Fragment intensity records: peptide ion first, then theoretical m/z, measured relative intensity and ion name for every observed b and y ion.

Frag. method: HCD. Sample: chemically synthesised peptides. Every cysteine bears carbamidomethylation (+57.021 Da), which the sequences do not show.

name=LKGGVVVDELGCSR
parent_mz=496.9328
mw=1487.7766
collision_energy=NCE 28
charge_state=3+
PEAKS
- 175.119 | 2 (y_1)
- 240.105 | 2 (y_4^2+)
- 242.186 | 3 (b_2)
- 262.151 | 5 (y_2)
- 296.647 | 6 (y_5^2+)
- 384.734 | 4 (b_8^2+)
- 422.182 | 9 (y_3)
- 449.256 | 3 (b_9^2+)
- 455.298 | 6 (b_5)
- 479.203 | 100 (y_4)
- 554.366 | 27 (b_6)
- 592.287 | 30 (y_5)
- 653.434 | 10 (b_7)
- 721.330 | 12 (y_6)
- 768.461 | 11 (b_8)
- 836.357 | 21 (y_7)
- 897.504 | 23 (b_9)
- 935.425 | 2 (y_8)

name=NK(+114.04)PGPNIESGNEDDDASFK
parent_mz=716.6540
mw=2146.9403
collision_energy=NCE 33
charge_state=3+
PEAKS
- 147.113 | 17 (y_1)
- 294.181 | 23 (y_2)
- 304.661 | 2 (b_5^2+)
- 357.188 | 100 (b_2)
- 361.683 | 9 (b_6^2+)
- 381.213 | 29 (y_3)
- 418.225 | 8 (b_7^2+)
- 452.250 | 35 (y_4)
- 454.241 | 6 (b_3)
- 511.262 | 8 (b_4)
- 567.277 | 21 (y_5)
- 608.315 | 34 (b_5)
- 682.304 | 29 (y_6)
- 722.358 | 53 (b_6)
- 797.331 | 44 (y_7)
- 819.350 | 6 (y_15^2+)
- 835.442 | 19 (b_7)
- 896.387 | 31 (y_17^2+)
- 926.374 | 27 (y_8)
- 964.485 | 8 (b_8)
- 1040.417 | 17 (y_9)
- 1097.438 | 32 (y_10)
- 1108.538 | 3 (b_10)
- 1184.470 | 64 (y_11)
- 1313.513 | 23 (y_12)

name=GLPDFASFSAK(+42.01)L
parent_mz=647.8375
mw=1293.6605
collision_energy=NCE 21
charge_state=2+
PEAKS
- 132.102 | 38 (y_1)
- 171.113 | 17 (b_2)
- 302.207 | 100 (y_2)
- 373.245 | 23 (y_3)
- 460.277 | 62 (y_4)
- 530.261 | 32 (b_5)
- 562.785 | 6 (y_10^2+)
- 582.290 | 30 (b_11^2+)
- 601.298 | 86 (b_6)
- 607.345 | 43 (y_5)
- 688.330 | 29 (b_7)
- 694.377 | 76 (y_6)
- 765.414 | 34 (y_7)
- 835.398 | 31 (b_8)
- 912.483 | 8 (y_8)
- 922.430 | 7 (b_9)
- 993.468 | 56 (b_10)
- 1124.562 | 25 (y_10)
- 1163.573 | 41 (b_11)

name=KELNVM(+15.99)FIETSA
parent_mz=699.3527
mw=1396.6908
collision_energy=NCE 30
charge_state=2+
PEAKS
- 177.087 | 100 (y_2)
- 258.145 | 3 (b_2)
- 278.135 | 43 (y_3)
- 366.191 | 31 (b_6^2+)
- 371.229 | 11 (b_3)
- 407.177 | 11 (y_4)
- 439.726 | 20 (b_7^2+)
- 485.272 | 6 (b_4)
- 496.268 | 15 (b_8^2+)
- 520.261 | 4 (y_5)
- 560.789 | 8 (b_9^2+)
- 584.340 | 32 (b_5)
- 611.313 | 10 (b_10^2+)
- 654.829 | 2 (b_11^2+)
- 731.376 | 48 (b_6)
- 878.444 | 80 (b_7)
- 991.528 | 61 (b_8)
- 1120.571 | 53 (b_9)
- 1221.618 | 13 (b_10)

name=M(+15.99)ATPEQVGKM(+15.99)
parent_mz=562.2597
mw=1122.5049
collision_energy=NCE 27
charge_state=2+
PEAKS
- 166.053 | 10 (y_1)
- 219.080 | 72 (b_2)
- 294.148 | 4 (y_2)
- 320.127 | 33 (b_3)
- 351.170 | 24 (y_3)
- 402.700 | 13 (y_7^2+)
- 450.238 | 10 (y_4)
- 453.223 | 11 (y_8^2+)
- 546.223 | 2 (b_5)
- 578.297 | 6 (y_5)
- 674.281 | 2 (b_6)
- 707.339 | 3 (y_6)
- 773.350 | 7 (b_7)
- 804.392 | 100 (y_7)
- 830.371 | 2 (b_8)
- 905.440 | 26 (y_8)
- 958.466 | 3 (b_9)
- 976.477 | 4 (y_9)